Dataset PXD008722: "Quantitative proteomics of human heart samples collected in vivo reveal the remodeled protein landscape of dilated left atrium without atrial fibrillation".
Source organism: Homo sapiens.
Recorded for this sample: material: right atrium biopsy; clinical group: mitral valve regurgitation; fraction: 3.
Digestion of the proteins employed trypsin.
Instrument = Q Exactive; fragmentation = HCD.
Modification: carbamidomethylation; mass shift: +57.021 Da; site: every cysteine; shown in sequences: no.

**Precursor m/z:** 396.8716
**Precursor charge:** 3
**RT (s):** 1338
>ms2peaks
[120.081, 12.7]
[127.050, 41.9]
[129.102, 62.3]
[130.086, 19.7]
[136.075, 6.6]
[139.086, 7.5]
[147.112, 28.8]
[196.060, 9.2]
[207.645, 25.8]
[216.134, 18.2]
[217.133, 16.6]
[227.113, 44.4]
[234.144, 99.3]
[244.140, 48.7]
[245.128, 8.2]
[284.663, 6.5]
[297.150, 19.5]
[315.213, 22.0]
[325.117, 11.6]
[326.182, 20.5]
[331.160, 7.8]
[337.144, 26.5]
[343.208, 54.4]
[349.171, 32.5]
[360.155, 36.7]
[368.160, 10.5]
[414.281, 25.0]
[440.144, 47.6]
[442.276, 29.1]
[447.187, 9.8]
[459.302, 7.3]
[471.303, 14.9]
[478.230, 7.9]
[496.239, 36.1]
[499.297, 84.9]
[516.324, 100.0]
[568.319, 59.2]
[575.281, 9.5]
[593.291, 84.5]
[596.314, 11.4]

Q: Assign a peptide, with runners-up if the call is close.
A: SRVVGN[Ammonia-loss]PFDSK
Confidence: strong, 90%

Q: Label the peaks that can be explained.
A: 120.081: immonium F; 129.102: y1-H2O; 130.086: y1-NH3; 147.112: y1; 216.134: y2-H2O; 217.133: internal PF-CO; 227.113: b2-NH3; 234.144: y2; 244.140: b2; 245.128: internal PF; 297.150: y5++; 315.213: a3; 326.182: b3-NH3; 331.160: y3-H2O; 337.144: y6-NH3++; 343.208: b3; 349.171: y3; 360.155: internal PFD; 414.281: a4; 442.276: b4; 447.187: internal PFDS; 471.303: a5; 478.230: b9++; 496.239: y4; 499.297: b5; 568.319: a6; 575.281: y5-H2O; 593.291: y5; 596.314: b6